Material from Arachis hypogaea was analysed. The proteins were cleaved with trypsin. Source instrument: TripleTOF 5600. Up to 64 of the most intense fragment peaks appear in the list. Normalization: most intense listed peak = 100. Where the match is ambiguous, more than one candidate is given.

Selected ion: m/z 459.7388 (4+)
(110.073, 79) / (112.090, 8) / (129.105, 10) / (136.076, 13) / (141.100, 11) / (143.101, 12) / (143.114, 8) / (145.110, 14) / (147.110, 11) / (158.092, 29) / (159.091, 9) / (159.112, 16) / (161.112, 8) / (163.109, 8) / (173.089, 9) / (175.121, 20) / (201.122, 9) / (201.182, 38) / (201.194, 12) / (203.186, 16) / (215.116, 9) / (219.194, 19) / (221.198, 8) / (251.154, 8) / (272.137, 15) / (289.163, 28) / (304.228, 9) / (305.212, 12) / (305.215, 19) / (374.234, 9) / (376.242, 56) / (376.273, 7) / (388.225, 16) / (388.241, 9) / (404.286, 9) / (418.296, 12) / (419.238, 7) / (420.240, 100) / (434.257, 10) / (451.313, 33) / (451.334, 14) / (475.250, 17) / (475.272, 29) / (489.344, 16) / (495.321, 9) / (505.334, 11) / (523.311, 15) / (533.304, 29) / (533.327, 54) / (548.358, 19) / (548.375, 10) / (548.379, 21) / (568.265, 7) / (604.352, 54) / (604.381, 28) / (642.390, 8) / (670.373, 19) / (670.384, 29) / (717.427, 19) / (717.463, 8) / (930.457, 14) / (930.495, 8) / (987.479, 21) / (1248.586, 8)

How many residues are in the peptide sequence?
Length: 14 residues.

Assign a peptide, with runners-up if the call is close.
- [+304.2054]-DIHMEGFNISVGGR: 0.90

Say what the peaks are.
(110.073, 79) imm. H / (112.090, 8) ? / (129.105, 10) ? / (136.076, 13) ? / (141.100, 11) ? / (143.101, 12) ? / (143.114, 8) ? / (145.110, 14) ? / (147.110, 11) ? / (158.092, 29) y1-NH3 / (159.091, 9) ? / (159.112, 16) ? / (161.112, 8) ? / (163.109, 8) ? / (173.089, 9) ? / (175.121, 20) y1 / (201.122, 9) ? / (201.182, 38) ? / (201.194, 12) ? / (203.186, 16) ? / (215.116, 9) y2-NH3 / (219.194, 19) ? / (221.198, 8) ? / (251.154, 8) ? / (272.137, 15) y3-NH3 / (289.163, 28) y3 / (304.228, 9) ? / (305.212, 12) intact tag / (305.215, 19) ? / (374.234, 9) ? / (376.242, 56) ? / (376.273, 7) ? / (388.225, 16) y4 / (388.241, 9) ? / (404.286, 9) ? / (418.296, 12) ? / (419.238, 7) ? / (420.240, 100) b1 / (434.257, 10) ? / (451.313, 33) ? / (451.334, 14) ? / (475.250, 17) ? / (475.272, 29) ? / (489.344, 16) ? / (495.321, 9) ? / (505.334, 11) a2 / (523.311, 15) ? / (533.304, 29) ? / (533.327, 54) b2 / (548.358, 19) ? / (548.375, 10) ? / (548.379, 21) ? / (568.265, 7) ? / (604.352, 54) ? / (604.381, 28) ? / (642.390, 8) a3 / (670.373, 19) ? / (670.384, 29) b3 / (717.427, 19) ? / (717.463, 8) ? / (930.457, 14) b5 / (930.495, 8) ? / (987.479, 21) b6 / (1248.586, 8) b8

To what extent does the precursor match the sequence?
The calculated m/z comes out at 459.7398, for an error of -2.3 ppm.

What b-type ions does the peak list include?
b1, b2, b3, b5, b6 and b8.

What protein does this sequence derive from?
ABC transporter domain-containing protein (Ahy_A09g046760, A0A445BQQ8), residues 174 to 187 (other genes whose proteins hold it: 1).